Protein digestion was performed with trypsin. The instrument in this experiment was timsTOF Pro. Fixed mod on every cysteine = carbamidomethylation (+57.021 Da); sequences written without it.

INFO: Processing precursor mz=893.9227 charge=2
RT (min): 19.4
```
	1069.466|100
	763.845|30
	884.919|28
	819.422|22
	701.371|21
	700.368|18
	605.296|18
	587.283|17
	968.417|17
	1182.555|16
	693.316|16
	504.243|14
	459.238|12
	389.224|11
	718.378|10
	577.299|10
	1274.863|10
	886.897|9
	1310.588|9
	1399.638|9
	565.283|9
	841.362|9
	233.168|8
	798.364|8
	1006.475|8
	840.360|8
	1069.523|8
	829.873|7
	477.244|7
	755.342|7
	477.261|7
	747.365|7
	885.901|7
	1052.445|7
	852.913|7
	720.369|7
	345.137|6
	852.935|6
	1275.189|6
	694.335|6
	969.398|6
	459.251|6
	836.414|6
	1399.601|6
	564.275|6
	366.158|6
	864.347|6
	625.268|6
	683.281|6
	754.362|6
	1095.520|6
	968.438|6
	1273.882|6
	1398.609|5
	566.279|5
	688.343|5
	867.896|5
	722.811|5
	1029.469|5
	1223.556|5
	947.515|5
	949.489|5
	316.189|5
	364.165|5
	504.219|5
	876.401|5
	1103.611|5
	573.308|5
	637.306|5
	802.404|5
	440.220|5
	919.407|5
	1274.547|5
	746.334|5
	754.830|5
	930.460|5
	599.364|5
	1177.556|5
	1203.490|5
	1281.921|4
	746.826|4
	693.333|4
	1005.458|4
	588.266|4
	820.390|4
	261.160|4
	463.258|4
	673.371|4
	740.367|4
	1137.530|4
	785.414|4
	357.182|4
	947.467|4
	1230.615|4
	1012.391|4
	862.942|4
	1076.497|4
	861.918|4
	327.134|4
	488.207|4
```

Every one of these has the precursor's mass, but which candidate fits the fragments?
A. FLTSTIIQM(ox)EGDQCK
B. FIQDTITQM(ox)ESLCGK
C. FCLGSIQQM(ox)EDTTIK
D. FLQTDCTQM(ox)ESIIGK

B, sequence FIQDTITQM(ox)ESLCGK. Totals of matched b and y ions: 3 for A, 20 for B, 2 for C and 7 for D.

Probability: 0.99
Matched peaks:
y3+: 364.165
y4+: 477.244
y5+: 564.275
y6+: 693.316
y7+: 840.360
y8+: 968.417
y9+: 1069.466
y10+: 1182.555
y12+: 1398.609
y13++: 763.845
y14++: 820.390
b2+: 261.160
b3+: 389.224
b4+: 504.243
b5+: 605.296
b6+: 718.378
b7+: 819.422
b8+: 947.467
b10+: 1223.556
b11+: 1310.588
y4-H2O+: 459.238
y9-NH3+: 1052.445
y13-H2O++: 754.830
y13-NH3++: 755.342
b5-H2O+: 587.283
b5-NH3+: 588.266
b6-H2O+: 700.368
b7-NH3+: 802.404
b8-NH3+: 930.460
b9-H2O+: 1076.497
a2+: 233.168
a5+: 577.299
prec-CH4SO++: 861.918
prec-H2O++: 884.919
internal-TIT: 316.189
internal-QDT: 345.137
y12+ M+1: 1399.601